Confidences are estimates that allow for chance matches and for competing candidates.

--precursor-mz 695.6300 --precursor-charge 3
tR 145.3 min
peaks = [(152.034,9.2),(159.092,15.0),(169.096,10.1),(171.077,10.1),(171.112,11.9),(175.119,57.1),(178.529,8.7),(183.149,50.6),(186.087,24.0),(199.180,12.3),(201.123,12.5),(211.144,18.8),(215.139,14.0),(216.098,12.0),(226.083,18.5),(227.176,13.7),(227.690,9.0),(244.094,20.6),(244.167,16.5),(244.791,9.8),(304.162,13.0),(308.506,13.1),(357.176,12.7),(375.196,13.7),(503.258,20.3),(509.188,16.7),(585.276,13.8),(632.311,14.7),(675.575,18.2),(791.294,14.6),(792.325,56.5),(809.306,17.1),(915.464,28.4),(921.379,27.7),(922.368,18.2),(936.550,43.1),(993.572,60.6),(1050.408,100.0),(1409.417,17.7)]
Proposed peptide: YSEEANN(+0.98)LIEEC(+57.02)EQAER (0.65); else YSEEAN(+0.98)NLIEEC(+57.02)EQAER (0.35)
Organism: Homo sapiens
Precursor neutral mass: 2083.868 Da
Matched peaks under the best match: 175.119 y1, 304.162 y2, 375.196 y3, 503.258 y4, 632.311 y5, 792.325 y6, 921.379 y7, 1050.408 y8, 509.188 b4, 809.306 b7, 922.368 b8, 791.294 b7-H2O, 186.087 int. AN, 199.180 int. LI-CO, 227.176 int. LI

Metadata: The specimen is from Homo sapiens. Sample conditions: material: ectopic endometriotic stromal cells; method: SILAC spike-in standard, Q Exactive LC-MS/MS. Protease used: trypsin. Fragmented by HCD.